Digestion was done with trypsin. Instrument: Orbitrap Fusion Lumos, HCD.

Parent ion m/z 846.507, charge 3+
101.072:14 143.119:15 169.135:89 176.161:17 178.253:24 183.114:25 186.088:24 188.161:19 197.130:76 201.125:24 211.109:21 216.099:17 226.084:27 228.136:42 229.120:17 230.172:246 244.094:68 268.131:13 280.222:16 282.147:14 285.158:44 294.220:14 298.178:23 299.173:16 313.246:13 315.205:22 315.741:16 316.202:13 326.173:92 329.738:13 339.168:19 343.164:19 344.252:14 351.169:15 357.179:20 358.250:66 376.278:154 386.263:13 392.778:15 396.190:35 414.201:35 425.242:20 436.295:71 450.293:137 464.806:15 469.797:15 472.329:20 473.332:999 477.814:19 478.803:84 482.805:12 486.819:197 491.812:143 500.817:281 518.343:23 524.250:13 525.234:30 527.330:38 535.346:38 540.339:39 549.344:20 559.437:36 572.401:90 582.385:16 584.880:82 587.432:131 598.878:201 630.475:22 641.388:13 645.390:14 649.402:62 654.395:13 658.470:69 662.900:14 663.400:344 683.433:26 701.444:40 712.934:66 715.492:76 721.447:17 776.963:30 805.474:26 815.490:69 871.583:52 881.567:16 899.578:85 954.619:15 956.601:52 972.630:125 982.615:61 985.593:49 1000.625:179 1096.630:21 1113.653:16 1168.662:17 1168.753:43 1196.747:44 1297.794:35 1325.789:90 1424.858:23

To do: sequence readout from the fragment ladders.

A neutral mass of 2536.499 Da follows from the precursor at m/z 846.507 with charge 3+.

y series, reading in from the C-terminus, initial value water plus a proton (19.018):
y1 376.278: +357.260 = K(+229.16)
y2 473.332: +97.054 = P
y3 572.401: +99.069 = V
y4 701.444: +129.043 = E
y5 815.490: +114.046 = N
y7 985.593: +170.103 = a gap consistent with A + V, or G + L/I
y8 1113.653: +128.060 = Q
Difference between MH+ and the last y ion: 1423.85 = residues left unassigned

b series | from N-terminus | start H+ (1.007):
b1 587.432: +586.425 = K(+229.16) with the terminal +229.16
b2 658.470: +71.038 = A
b3 715.492: +57.022 = G
b5 899.578: +184.086 = a gap consistent with P + S
b6 1000.625: +101.047 = T
b8 1196.747: +196.122 = a gap consistent with P + V
b9 1325.789: +129.042 = E
b10 1424.858: +99.069 = V

Putting the steps together: (tmt)-K(tmt)AG{184.086}T{196.122}EVQ{170.103}NEVPK(tmt). This is not a full sequence.

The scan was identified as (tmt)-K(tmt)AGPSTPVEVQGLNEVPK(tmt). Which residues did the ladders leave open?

184.086 Da is PS, whose residues add up to 184.085.
196.122 Da is PV, whose residues add up to 196.121.
170.103 Da is GL, whose residues add up to 170.106.
Total: 2536.483 Da calculated, 2536.499 Da from the precursor.

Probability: 99%
What each peak is: y2 = 473.33, b9²⁺ = 663.40, b6²⁺ = 500.82, tag ion = 230.17, b8²⁺ = 598.88, b6 = 1000.63, y1 = 376.28, b6-H2O²⁺ = 491.81, b5²⁺ = 450.29, b1 = 587.43, a6 = 972.63, int PVE = 326.17, b9 = 1325.79, y3 = 572.40, int PV-CO = 169.14, b5 = 899.58, b3 = 715.49, int PV = 197.13, y5 = 815.49, b2 = 658.47, int NE = 244.09, b10²⁺ = 712.93, b3²⁺ = 358.25, b6-H2O = 982.62, a5 = 871.58, y7 = 985.59, int VQG = 285.16, b8 = 1196.75, a8 = 1168.75, int VQ = 228.14, y4 = 701.44, b7-H2O²⁺ = 540.34, a1 = 559.44, a9 = 1297.79, int EVQG = 414.20, b11²⁺ = 776.96, int NE-H2O = 226.08, y4-H2O = 683.43, b12²⁺ = 805.47, int QG = 186.09, int VE-CO = 201.13, int TPV = 298.18, b10 = 1424.86, a2 = 630.48, y8-NH3 = 1096.63, int VE-H2O = 211.11, b7²⁺ = 549.34, int PVEV = 425.24, int EVQ = 357.18, int NEV = 343.16, int EVQ-H2O = 339.17, int VE = 229.12, int NE-CO = 216.10, y8 = 1113.65, int QGL = 299.17, b5-H2O = 881.57, b1²⁺ = 294.22, imm Q = 101.07, b2²⁺ = 329.74, b9-H2O²⁺ = 654.40